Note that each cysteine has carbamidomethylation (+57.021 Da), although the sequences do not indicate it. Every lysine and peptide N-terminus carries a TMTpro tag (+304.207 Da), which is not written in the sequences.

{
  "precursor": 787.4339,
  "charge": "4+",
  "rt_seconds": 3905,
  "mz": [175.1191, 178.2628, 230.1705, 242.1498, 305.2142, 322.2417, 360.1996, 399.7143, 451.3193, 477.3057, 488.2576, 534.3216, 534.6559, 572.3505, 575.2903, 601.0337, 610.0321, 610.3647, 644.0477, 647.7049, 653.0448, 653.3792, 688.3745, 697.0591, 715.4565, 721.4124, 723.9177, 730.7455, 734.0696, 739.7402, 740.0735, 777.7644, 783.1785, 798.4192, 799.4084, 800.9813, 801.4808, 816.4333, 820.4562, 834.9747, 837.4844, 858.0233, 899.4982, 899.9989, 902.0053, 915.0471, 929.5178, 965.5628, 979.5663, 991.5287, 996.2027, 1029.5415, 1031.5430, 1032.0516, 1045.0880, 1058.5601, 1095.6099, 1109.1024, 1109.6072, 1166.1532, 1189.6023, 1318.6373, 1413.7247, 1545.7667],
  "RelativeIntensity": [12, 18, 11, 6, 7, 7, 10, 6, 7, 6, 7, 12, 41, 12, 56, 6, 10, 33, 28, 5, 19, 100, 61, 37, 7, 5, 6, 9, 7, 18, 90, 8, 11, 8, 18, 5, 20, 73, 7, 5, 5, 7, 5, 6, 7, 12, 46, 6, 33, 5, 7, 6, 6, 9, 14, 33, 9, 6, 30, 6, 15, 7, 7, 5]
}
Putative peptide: KKMEGDLNEMEIQLSQANR
Match probability: 0.99
Lower-ranked matches: nothing close
Formula: C115[13C]21H231N31[15N]6O42S2
Monoisotopic mass: 3145.7045 Da
Explained intensity: 76%
Bonds covered: 13 of 18
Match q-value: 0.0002
Residues the ladder does not order: K1-E4, G5-D6, A17-N18
Peak annotations:
m/z 653.3792: b(9)^3
m/z 740.0735: b(11)^3
m/z 816.4333: y(7)
m/z 688.3745: y(6)
m/z 575.2903: y(5)
m/z 929.5178: y(8)
m/z 534.6559: b(6)^3
m/z 697.0591: b(10)^3
m/z 610.3647: b(8)^3
m/z 1058.5601: y(9)
m/z 979.5663: b(9)^2
m/z 1109.6072: b(11)^2
m/z 801.4808: b(6)^2
m/z 799.4084: y(7)-NH3
m/z 1189.6023: y(10)
m/z 1045.0880: b(10)^2
m/z 572.3505: b(7)^3
m/z 915.0471: b(8)^2
m/z 175.1191: y(1)
m/z 783.1785: precursor-NH3^4
m/z 360.1996: y(3)
m/z 777.7644: b(12)^3
m/z 798.4192: y(7)-H2O
m/z 858.0233: b(7)^2
m/z 820.4562: b(13)^3
m/z 488.2576: y(4)
m/z 715.4565: b(4)^2
m/z 305.2142: tag ion
m/z 1318.6373: y(11)
m/z 477.3057: b(4)^3
m/z 1166.1532: b(12)^2
m/z 399.7143: y(7)-H2O^2
m/z 242.1498: internal-IQ
m/z 1545.7667: y(13)

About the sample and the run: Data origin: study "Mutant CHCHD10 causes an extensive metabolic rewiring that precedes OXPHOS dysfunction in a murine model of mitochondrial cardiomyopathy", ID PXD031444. The sample analysed here came from Mus musculus. Sample conditions: material: heart. Proteins were cut into peptides with trypsin. The mass spectrometer used was Orbitrap Fusion Lumos, with HCD as the fragmentation method.